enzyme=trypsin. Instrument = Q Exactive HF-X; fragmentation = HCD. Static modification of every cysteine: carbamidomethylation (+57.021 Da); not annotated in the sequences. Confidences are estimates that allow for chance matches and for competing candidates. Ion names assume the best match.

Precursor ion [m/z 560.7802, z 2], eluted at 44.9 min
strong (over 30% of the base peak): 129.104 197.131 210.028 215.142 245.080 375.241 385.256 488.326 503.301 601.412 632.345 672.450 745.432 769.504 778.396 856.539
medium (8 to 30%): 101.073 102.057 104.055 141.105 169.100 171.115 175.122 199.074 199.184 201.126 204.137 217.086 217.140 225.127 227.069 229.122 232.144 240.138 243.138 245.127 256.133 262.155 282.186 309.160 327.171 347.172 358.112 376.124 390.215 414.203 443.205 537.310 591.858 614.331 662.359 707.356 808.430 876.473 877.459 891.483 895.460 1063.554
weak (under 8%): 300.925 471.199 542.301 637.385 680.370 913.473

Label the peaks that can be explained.
y1 (175.122); y3 (390.215); y4 (503.301); y5 (632.345); y6 (745.432); y7 (876.473); b2 (245.080); b3 (376.124); y5-H2O (614.331); b2-H2O (227.069); b3-H2O (358.112); b4-H2O (471.199); a1 (102.057); a2 (217.086); immonium M (104.055)

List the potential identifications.
1. EDMLELTNR	near certain, 99%

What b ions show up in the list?
b2 and b3.